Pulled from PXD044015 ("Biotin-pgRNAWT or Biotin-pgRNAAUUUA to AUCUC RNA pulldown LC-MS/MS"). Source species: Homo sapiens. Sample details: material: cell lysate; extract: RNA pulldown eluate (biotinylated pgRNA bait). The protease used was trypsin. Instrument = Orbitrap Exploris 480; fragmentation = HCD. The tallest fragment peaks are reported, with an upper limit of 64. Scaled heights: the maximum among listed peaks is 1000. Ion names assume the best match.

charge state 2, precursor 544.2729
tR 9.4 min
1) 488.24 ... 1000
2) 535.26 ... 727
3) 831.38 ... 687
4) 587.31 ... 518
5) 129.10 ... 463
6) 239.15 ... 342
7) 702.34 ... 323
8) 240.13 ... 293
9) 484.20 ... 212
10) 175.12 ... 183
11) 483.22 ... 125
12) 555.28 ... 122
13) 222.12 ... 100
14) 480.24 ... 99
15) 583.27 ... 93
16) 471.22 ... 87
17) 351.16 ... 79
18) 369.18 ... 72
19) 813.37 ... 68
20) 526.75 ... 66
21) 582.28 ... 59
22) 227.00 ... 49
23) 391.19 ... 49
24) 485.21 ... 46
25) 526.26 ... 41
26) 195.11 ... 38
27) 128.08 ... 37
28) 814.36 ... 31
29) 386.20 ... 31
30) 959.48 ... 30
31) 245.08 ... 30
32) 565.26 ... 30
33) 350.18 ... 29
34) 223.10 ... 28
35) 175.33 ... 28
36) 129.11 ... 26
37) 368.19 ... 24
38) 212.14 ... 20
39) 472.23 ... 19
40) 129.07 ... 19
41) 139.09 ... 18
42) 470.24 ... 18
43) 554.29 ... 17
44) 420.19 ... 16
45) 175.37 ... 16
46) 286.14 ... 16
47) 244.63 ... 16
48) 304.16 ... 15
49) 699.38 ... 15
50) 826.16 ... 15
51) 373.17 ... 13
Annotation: y1 +R = 175.12 | y2 +E = 304.16 | y3 +S = 391.19 | y4 +P = 488.24 | y4++ = 244.63 | y5 +V = 587.31 | y6 +D = 702.34 | y7 +E = 831.38 | y8 +K = 959.48 | y8++ = 480.24 | b3 +QKE = 386.20 | y4-H2O = 470.24 | y4-NH3 = 471.22 | y7-H2O = 813.37 | b2-H2O = 239.15 | b2-NH3 = 240.13 | b3-H2O = 368.19 | b3-NH3 = 369.18 | b4-H2O = 483.22 | b4-NH3 = 484.20 | b5-H2O = 582.28 | b5-NH3 = 583.27 | parent-H2O++ = 535.26 | int. ED = 245.08 | int. KED = 373.17 | imm R = 129.11
Candidates, best first:
* QKEDVPSER - 99%
Modified residues: none | Monoisotopic mass: 1086.5306 Da | Share of listed intensity explained: 79% | Taxon: Bos taurus | Measured neutral mass: 1086.531 Da | Termini: one end was not made by the enzyme | Order not fixed by the main ion series: none